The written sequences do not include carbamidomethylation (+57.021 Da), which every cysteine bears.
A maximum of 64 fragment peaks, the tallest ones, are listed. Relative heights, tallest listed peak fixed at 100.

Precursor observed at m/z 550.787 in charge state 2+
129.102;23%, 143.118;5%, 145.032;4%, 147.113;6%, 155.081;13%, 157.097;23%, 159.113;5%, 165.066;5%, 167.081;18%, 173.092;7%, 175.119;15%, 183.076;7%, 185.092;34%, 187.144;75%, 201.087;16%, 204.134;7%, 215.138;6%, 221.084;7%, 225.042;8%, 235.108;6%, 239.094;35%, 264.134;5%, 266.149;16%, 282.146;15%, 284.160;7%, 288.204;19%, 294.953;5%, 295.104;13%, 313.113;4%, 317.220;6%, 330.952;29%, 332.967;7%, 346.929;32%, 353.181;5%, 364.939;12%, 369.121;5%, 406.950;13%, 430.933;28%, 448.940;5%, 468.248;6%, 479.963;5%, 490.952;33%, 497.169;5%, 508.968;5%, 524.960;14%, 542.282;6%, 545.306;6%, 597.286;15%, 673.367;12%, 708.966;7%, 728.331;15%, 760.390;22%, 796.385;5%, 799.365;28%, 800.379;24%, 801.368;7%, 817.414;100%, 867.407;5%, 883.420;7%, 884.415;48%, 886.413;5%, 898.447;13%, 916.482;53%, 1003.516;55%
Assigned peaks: 175.119 (y1), 288.204 (y2), 545.306 (y4), 673.367 (y5), 760.390 (y6), 817.414 (y7), 916.482 (y8), 1003.516 (y9), 185.092 (b2), 284.160 (b3), 800.379 (y7-NH3), 167.081 (b2-H2O), 266.149 (b3-H2O), 157.097 (a2), 542.282 (p-NH3++)
Candidate: PSVGSQQELR (confident, 99%)
PTMs: none
Explained intensity: 39%
Source protein: Mitotic checkpoint serine/threonine-protein kinase BUB1 (BUB1, O43683)
Protein's organism: Homo sapiens

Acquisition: The sample comes from Homo sapiens. MS2 fragmentation method: HCD.